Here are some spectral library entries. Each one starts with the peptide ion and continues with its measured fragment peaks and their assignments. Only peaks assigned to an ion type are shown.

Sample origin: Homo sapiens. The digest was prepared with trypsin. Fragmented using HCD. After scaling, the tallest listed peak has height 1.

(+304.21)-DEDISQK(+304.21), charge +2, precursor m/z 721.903
mz 305.215 intens 0.238 [tag ion]
mz 392.248 intens 0.084 [a1]
mz 420.242 intens 0.273 [b1]
mz 451.321 intens 0.454 [y1]
mz 521.286 intens 0.062 [a2]
mz 549.285 intens 0.125 [b2]
mz 561.364 intens 0.027 [y2-H2O]
mz 562.351 intens 0.058 [y2-NH3]
mz 579.378 intens 0.205 [y2]
mz 648.398 intens 0.029 [y3-H2O]
mz 664.311 intens 1.000 [b3]
mz 666.410 intens 0.525 [y3]
mz 712.899 intens 0.053 [precursor-H2O²⁺]
mz 749.399 intens 0.092 [a4]
mz 777.393 intens 0.391 [b4]
mz 779.494 intens 0.292 [y4]
mz 836.433 intens 0.039 [a5]
mz 846.415 intens 0.099 [b5-H2O]
mz 864.426 intens 0.276 [b5]
mz 894.523 intens 0.101 [y5]
mz 964.484 intens 0.061 [a6]
mz 974.481 intens 0.071 [b6-H2O]
mz 992.482 intens 0.165 [b6]
mz 1023.563 intens 0.115 [y6]
Confidence: secure, 99%